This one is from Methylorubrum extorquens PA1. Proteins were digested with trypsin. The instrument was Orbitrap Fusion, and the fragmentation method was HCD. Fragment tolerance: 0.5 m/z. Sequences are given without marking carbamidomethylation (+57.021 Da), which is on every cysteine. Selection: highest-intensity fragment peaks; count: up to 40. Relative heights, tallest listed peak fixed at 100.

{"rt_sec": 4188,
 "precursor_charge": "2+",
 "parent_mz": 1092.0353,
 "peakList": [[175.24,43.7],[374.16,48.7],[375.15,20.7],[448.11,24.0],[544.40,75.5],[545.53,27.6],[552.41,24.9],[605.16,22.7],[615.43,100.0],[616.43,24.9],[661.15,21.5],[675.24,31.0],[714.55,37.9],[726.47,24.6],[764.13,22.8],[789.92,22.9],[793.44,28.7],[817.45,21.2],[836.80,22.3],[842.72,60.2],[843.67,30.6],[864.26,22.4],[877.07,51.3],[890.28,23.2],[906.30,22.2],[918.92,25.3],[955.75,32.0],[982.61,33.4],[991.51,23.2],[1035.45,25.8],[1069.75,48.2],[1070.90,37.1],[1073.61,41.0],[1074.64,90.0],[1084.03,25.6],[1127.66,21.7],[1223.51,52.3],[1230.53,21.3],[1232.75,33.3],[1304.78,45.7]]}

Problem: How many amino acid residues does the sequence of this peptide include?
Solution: 19 residues.

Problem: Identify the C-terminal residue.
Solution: Residue: arginine (R).

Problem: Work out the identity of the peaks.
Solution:
175.24: y1
374.16: y3
544.40: y5
545.53: y5 13C
615.43: y6
616.43: y6 13C
714.55: y7
842.72: y8
843.67: y8 13C
955.75: y9
1035.45: y18^2+
1069.75: y10
1070.90: y10 13C
1232.75: y11

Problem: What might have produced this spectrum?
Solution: LAQDCYEAYNIQVAGLAQR
ID confidence: almost certain

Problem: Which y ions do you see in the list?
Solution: y1, y3, y5, y6, y7, y8, y9, y10, y11 and y18.

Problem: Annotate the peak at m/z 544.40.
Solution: The peak at m/z 544.40 is assigned to y5, which represents the last 5 residues (GLAQR), charge 1+.